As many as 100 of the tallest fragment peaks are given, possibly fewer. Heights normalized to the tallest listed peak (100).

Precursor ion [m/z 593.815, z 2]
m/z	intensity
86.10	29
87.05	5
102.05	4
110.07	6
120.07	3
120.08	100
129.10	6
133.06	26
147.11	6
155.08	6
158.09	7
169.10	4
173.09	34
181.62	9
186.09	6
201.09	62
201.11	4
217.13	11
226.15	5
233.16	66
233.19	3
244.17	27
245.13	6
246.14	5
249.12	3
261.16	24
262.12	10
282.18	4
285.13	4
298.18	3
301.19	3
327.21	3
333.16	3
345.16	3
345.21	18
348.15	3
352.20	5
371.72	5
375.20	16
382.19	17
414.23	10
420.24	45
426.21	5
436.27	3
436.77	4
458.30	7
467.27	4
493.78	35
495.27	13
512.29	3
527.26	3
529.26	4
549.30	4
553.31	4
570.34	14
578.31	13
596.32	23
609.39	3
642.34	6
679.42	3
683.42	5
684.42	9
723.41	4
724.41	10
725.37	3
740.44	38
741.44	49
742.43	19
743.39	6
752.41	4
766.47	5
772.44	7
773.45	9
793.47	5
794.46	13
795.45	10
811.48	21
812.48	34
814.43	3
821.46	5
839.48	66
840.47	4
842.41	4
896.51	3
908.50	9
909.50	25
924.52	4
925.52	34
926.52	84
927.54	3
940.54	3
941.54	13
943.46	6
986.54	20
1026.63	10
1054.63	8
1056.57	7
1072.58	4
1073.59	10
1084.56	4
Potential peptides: {"AEFPFHITPK": "almost certain, 99%"}
PTMs: none; Formula: C58H83N13O14; Intensity explained: 44%; Bond coverage: 8 of 9; Neutral mass: 1185.615 Da
Ions assigned: imm(F) = 120.08; y7 = 839.48; b2 = 201.09; y7^2 = 420.24; y8^2 = 493.78; a2 = 173.09; imm(L/I) = 86.10; y2 = 244.17; int. PFHIT = 596.32; y8 = 986.54; y6 = 742.43; y3 = 345.21; int. PFH = 382.19; int. PFHI = 495.27; y6-H2O = 724.41; y4 = 458.30; imm(H) = 110.07; y1 = 147.11; y1-H2O = 129.10; b8 = 943.46; int. HIT = 352.20; y2-H2O = 226.15; y7-H2O = 821.46; y6^2 = 371.72; y9-H2O^2 = 549.30; imm(E) = 102.05; b7 = 842.41; int. FPFH = 529.26; b3 = 348.15; y5^2 = 298.18

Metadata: Sample from Arabidopsis thaliana. Sample details: genotype: DCS1 overexpression (YFP tag); treatment: immunoprecipitation bait DCS1 (YFP tag). Enzyme used for proteolysis: trypsin. Note that the data were acquired on Orbitrap Fusion with HCD fragmentation.